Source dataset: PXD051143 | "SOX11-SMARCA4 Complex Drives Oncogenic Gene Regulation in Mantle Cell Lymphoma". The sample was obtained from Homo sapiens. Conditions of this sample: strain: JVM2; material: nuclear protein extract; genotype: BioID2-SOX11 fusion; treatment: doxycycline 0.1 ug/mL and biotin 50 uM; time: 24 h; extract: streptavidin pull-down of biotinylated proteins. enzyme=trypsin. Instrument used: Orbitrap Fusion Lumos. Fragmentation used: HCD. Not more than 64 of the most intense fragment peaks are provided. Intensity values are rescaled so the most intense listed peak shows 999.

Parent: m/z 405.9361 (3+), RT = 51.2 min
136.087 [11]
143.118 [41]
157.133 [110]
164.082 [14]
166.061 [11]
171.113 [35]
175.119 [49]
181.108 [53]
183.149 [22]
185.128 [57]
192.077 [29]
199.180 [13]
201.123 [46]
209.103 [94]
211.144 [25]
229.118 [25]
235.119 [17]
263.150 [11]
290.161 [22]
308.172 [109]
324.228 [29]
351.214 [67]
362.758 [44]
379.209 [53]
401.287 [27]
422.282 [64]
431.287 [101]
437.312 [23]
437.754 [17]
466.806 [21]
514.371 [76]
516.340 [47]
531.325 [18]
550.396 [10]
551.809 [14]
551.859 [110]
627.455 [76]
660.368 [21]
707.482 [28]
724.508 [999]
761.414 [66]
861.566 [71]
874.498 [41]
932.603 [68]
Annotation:
  175.12 y1 +R
  401.29 y3 +LL
  514.37 y4 +L
  627.46 y5 +L
  724.51 y6 +P
  362.76 y6²⁺
  861.57 y7 +H
  431.29 y7²⁺
  932.60 y8 +A
  466.81 y8²⁺
  516.34 y9²⁺ +V
  551.86 y10²⁺ +A
  185.13 b2 +LA
  707.48 y6-NH3
  157.13 a2
  143.12 int(AV-CO)
  171.11 int(AV)
  181.11 int(AH-CO)
  183.15 int(PL-CO)
  209.10 int(AH)
  211.14 int(PL)
  235.12 int(HP)
  308.17 int(VAH)
  324.23 int(PLL)
  379.21 int(AVAH)
  437.31 int(PLLL)
  550.40 int(PLLLL)
Best hit: LAVAHPLLLLR
Reliability: 0.99
Chemical formula: C58H102N16O12; Matched intensity: 83%; Protein: Integrator complex subunit 1 (INTS1, Q8N201); Order not fixed by the main ion series: none
Probable co-eluting peptide: IDILTELRDK, charge 3, m/z 405.90; its peaks: b2 229.12, y4 531.33, y5 660.37, y6 761.41, y7 874.50